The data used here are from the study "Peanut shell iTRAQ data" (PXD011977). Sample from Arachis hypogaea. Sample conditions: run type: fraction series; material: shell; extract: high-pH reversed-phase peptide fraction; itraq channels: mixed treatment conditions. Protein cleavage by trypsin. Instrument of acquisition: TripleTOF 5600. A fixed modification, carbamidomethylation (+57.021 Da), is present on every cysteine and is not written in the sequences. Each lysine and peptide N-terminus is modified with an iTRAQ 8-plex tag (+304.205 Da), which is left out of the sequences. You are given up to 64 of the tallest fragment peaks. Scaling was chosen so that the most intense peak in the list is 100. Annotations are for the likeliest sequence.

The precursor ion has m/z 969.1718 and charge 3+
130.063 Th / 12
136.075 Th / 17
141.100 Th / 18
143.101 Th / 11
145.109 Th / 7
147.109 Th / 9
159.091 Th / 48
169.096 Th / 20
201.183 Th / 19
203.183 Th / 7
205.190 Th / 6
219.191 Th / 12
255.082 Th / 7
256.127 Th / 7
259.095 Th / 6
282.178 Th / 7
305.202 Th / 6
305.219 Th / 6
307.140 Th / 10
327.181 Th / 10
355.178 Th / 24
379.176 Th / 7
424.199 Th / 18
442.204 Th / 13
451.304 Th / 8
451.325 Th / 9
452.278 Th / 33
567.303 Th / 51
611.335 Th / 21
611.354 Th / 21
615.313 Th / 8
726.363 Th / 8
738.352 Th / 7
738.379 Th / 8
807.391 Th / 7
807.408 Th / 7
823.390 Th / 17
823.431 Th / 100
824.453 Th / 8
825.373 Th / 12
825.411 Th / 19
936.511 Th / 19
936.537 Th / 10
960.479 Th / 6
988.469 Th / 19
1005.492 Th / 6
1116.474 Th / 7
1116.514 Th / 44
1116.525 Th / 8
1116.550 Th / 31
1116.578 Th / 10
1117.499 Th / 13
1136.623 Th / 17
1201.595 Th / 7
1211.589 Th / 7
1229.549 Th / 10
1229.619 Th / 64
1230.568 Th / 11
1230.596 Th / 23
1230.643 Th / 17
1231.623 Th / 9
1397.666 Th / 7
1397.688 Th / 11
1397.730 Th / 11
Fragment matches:
451.325 → y1 +K
611.354 → y2 +C
726.363 → y3 +D
823.431 → y4 +P
936.511 → y5 +L
1136.623 → y7 +SI
452.278 → b1 +F
567.303 → b2 +N(deam)
738.379 → b4 +GN
825.411 → b5 +S
988.469 → b6 +Y
1116.525 → b7 +Q
1229.619 → b8 +L
1397.688 → b10 +PA
355.178 → y3-NH3 2+
807.391 → b5-H2O
1211.589 → b8-H2O
960.479 → a6
169.096 → internal PA
136.075 → immonium Y
159.091 → immonium W
Assignment: FN(deam)GNSYQLPAWSVSILPDCK
Posterior probability: 0.95
Alternatives: none found
Molecular formula: C118[13C]14H201N31[15N]2O38S; Precursor error: -0.2 ppm; Explained intensity: 51%; Neutral mass: 2904.494 Da; Order not shown by the fragments: G3-N4, P9-A10, W11-V13, S14-I15